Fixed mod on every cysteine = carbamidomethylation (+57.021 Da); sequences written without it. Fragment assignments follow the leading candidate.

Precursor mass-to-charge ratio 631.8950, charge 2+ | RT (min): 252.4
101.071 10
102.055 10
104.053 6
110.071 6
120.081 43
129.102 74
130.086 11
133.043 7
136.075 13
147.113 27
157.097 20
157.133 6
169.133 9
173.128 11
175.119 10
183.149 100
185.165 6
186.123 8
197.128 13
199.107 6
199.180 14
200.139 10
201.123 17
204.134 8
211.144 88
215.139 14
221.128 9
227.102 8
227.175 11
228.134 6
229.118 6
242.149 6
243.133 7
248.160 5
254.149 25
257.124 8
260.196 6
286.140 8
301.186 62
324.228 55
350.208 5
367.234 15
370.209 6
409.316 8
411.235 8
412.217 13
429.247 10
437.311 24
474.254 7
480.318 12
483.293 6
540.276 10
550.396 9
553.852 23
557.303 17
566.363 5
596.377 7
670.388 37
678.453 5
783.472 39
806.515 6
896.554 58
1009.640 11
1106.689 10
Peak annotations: {"147.113": "y_1", "204.134": "y_2", "301.186": "y_3", "429.247": "y_4", "557.303": "y_5", "670.388": "y_6", "783.472": "y_7", "896.554": "y_8", "1009.640": "y_9", "1106.689": "y_10", "553.852": "y_10²⁺", "157.097": "b_1", "254.149": "b_2", "367.234": "b_3", "480.318": "b_4", "130.086": "y_1-NH3", "186.123": "y_2-H2O", "411.235": "y_4-H2O", "412.217": "y_4-NH3", "540.276": "y_5-NH3", "129.102": "a_1", "183.149": "int. PI-CO", "199.180": "int. IL-CO", "211.144": "int. PI", "227.175": "int. IL", "242.149": "int. IQ", "257.124": "int. QQ", "324.228": "int. PIL", "370.209": "int. IQQ", "437.311": "int. PILL", "483.293": "int. LIQQ", "550.396": "int. PILLI", "678.453": "int. PILLIQ", "101.071": "imm. Q"}
Peptide call: [Carbamyl]-IPILLIQQPGK
Posterior probability: 99%
Could also be: none close
Elemental formula: C59H103N15O15; Calculated monoisotopic mass: 1261.7758 Da; Mass error: -0.3 ppm; Matched intensity: 75%; Source protein: Ribonucleases P/MRP protein subunit POP1 (POP1, Q99575); Species: Homo sapiens

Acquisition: Organism of origin: Homo sapiens. Experimental condition: material: cell line; strain: TYKNUCP. The proteins were cleaved with trypsin. Frag. method: HCD.